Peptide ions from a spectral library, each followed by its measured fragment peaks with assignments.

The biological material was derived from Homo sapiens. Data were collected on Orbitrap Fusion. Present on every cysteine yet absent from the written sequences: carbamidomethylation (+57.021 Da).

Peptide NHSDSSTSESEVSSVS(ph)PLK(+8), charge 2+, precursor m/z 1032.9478
136.062	999	?
137.117	42	y1-H2O
152.057	678	?
153.041	59	?
155.127	52	y1
192.077	120	?
216.089	380	?
224.115	48	a2
232.083	124	?
235.083	274	b2-NH3
250.094	61	?
252.110	559	b2
290.053	40	?
306.050	38	?
312.050	415	?
322.116	39	b3-NH3
330.061	117	?
339.142	85	b3
365.265	164	y3
434.288	93	y4-H3PO4
454.169	103	b4
532.265	54	y4
533.358	58	y5-H3PO4
541.204	47	b5
707.418	92	y7-H3PO4
805.394	49	y7
927.425	49	?
957.937	50	?
966.441	49	?
966.931	41	y18-H2O++
974.961	47	?
975.450	123	?
983.956	119	precursor-H3PO4++
984.456	168	precursor-H3PO4++ isotope
1022.555	56	y10-H3PO4
1024.458	52	?
1238.631	67	y12-H3PO4
1628.751	43	?
1715.789	40	?
1716.807	70	?
Estimated confidence: 0.98